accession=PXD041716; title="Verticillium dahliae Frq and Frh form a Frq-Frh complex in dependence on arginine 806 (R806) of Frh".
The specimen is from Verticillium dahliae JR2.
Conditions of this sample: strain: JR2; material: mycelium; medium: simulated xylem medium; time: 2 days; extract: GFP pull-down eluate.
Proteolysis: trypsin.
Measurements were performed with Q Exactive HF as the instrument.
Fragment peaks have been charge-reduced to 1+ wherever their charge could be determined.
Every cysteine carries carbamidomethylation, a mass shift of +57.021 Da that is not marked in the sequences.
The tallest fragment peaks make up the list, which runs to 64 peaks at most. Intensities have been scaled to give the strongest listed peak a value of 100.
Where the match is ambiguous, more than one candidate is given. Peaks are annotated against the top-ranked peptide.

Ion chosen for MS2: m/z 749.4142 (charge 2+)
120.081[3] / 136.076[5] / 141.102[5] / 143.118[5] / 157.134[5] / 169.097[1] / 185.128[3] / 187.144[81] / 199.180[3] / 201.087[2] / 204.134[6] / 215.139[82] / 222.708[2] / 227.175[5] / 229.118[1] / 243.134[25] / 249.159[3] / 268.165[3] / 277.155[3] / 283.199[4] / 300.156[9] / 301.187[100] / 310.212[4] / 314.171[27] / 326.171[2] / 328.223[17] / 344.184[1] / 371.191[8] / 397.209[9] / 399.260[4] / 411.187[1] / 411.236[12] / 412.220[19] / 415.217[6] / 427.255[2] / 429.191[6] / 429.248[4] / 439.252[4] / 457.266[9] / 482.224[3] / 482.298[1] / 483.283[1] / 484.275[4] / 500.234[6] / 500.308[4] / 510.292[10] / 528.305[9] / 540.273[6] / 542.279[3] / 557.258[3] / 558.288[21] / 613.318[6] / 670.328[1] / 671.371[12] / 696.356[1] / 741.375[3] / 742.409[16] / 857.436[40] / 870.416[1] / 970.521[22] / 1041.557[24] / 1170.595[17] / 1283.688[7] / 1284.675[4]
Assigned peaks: none
Best candidate: no confident match
Precursor neutral mass: 1496.814 Da